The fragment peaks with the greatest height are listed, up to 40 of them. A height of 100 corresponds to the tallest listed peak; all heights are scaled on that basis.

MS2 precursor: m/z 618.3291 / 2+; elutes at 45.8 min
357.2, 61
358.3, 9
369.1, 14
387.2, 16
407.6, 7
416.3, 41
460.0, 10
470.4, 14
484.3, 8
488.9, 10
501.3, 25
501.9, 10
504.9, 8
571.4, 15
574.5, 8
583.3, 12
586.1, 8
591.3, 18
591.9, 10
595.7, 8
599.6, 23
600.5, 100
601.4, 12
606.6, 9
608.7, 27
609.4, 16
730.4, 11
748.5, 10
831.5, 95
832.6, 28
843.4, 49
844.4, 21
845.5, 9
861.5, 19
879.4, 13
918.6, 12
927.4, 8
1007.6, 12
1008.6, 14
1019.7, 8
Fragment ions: y3 at 357.2, y4 at 470.4, y5 at 571.4, y7 at 831.5, y7^2 at 416.3, y8 at 918.6, y8^2 at 460.0, y9 at 1019.7, b8 at 879.4, b4-H2O at 387.2, b5-H2O at 484.3, b8-H2O at 861.5, p-H2O^2 at 609.4, y3+i at 358.3, y7+i at 832.6
First choice: ESTSPYTIPIK 99%
Chemical formula: C56H90N12O19
Mass error: -0.7 ppm
Intensity explained: 45%
Backbone bonds with an ion: 6 of 10
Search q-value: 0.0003
From protein: Simple sugar transport system permease protein (SAMN02745229_00493, A0A1M5T6D0)
Location: 171-181
Taxon: Butyrivibrio fibrisolvens
Neutral mass: 1234.644 Da
Order not fixed by the main ion series: E1-S2, P5-Y6, P9-K11

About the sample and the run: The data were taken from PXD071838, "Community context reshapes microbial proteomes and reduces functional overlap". Proteolysis was carried out with trypsin. Fragmentation = CID. Low-resolution MS/MS; allow 0.5 m/z on fragment masses.